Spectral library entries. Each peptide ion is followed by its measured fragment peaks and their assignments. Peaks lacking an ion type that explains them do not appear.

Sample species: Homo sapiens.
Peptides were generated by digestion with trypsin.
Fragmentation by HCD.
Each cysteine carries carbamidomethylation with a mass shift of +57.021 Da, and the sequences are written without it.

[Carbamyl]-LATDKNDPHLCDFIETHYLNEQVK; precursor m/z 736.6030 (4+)
207.125 [9] PH-28 internal
213.087 [7] DP internal
228.135 [16] b2
235.119 [65] PH internal
239.114 [7] TH internal
244.130 [6] DK internal
246.181 [12] y2
251.150 [6] HL internal
348.202 [8] PHL internal
358.172 [13] DKN internal
374.241 [6] y3
423.134 [6] CDF internal
473.199 [12] DKND internal
515.769 [15] y8(2+)
536.219 [6] LCDF internal
566.293 [15] y9(2+)
617.330 [17] y5
623.262 [13] PHLCD internal
682.661 [20] y16(3+)
715.014 [67] y17(3+)
730.412 [32] y6
770.328 [14] PHLCDF internal
783.367 [5] b7-18
784.349 [32] b7-17
801.374 [100] b7
893.472 [58] y7
954.963 [22] y15(2+)
1030.531 [16] y8
1131.579 [13] y9
1260.626 [14] y10
Probability: 0.99